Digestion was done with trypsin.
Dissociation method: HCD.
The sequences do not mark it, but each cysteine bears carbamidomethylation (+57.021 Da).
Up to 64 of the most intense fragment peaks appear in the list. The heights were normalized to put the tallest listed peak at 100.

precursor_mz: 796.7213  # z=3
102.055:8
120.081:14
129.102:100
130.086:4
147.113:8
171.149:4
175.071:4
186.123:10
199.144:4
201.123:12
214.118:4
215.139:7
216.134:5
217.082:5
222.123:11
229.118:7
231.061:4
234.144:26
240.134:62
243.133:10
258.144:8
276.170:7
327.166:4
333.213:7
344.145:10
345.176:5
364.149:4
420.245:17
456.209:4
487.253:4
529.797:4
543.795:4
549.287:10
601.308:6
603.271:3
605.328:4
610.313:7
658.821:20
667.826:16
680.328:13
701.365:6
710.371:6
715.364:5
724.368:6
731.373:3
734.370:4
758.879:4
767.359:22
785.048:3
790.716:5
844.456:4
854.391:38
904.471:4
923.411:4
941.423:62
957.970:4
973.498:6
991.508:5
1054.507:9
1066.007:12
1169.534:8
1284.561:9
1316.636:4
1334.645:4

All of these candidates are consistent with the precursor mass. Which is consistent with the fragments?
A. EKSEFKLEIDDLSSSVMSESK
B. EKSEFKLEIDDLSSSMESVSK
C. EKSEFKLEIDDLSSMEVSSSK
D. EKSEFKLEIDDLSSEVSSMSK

Which one? B, EKSEFKLEIDDLSSSMESVSK. The b and y ion matches total 18 for A, 21 for B, 17 for C and 17 for D.

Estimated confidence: 0.99
Peak identities:
* 102.055 = a1
* 120.081 = Imm-F
* 129.102 = y1-18
* 130.086 = y1-17
* 147.113 = y1
* 175.071 = int. SS
* 201.123 = int. LS
* 215.139 = int. LE-28
* 216.134 = y2-18
* 217.082 = int. SE
* 229.118 = int. ID
* 231.061 = int. DD
* 234.144 = y2
* 240.134 = b2-18
* 243.133 = int. LE
* 258.144 = b2
* 276.170 = int. FK
* 327.166 = b3-18
* 333.213 = y3
* 344.145 = int. IDD
* 345.176 = b3
* 364.149 = int. SEF
* 420.245 = y4
* 456.209 = b4-18
* 487.253 = b8-18^2
* 543.795 = b9-18^2
* 549.287 = y5
* 601.308 = b10-18^2
* 603.271 = b5-18
* 610.313 = b10^2
* 658.821 = b11-18^2
* 667.826 = b11^2
* 680.328 = y6
* 715.364 = b12-18^2
* 724.368 = b12^2
* 731.373 = b6-18
* 758.879 = b13-18^2
* 767.359 = y7
* 790.716 = p-18^3
* 844.456 = b7-18
* 854.391 = y8
* 923.411 = y9-18
* 941.423 = y9
* 957.970 = y17^2
* 973.498 = b8-18
* 991.508 = b8
* 1054.507 = y10
* 1066.007 = y19^2
* 1169.534 = y11
* 1284.561 = y12
* 1316.636 = b11-18
* 1334.645 = b11